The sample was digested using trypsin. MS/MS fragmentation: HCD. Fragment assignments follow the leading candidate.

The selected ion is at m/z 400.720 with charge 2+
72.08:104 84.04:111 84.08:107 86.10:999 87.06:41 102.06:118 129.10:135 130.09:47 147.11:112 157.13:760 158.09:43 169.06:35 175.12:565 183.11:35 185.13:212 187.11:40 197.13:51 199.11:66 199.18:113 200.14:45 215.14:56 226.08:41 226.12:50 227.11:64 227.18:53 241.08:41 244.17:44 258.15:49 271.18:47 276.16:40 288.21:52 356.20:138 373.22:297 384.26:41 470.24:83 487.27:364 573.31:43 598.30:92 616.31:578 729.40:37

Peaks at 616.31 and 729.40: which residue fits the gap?
The step is 113.09; leucine or isoleucine (L/I) has residue mass 113.08 and matches it.

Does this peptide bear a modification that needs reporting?
Nope.

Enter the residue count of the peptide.
Peptide length = 7 residues.

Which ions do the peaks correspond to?
y1 +R (175.12); y3 +PT (373.22); y4 +N (487.27); y5 +E (616.31); y6 +L (729.40); b2 +AL (185.13); y1-17 (158.09); y3-17 (356.20); y4-17 (470.24); y5-18 (598.30); a2 (157.13); int. PT (199.11); imm. E-18 (84.04); imm. L/I (86.10); imm. N (87.06); imm. E (102.06)

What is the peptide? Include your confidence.
ALENPTR (prob. 99%)

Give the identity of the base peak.
m/z 86.10 corresponds to imm. L/I, i.e. the immonium ion of leucine or isoleucine.

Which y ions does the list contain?
y1, y3, y4, y5 and y6.

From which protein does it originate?
Phosphoglycerate kinase (PGK1, P00560), residues 198 to 204.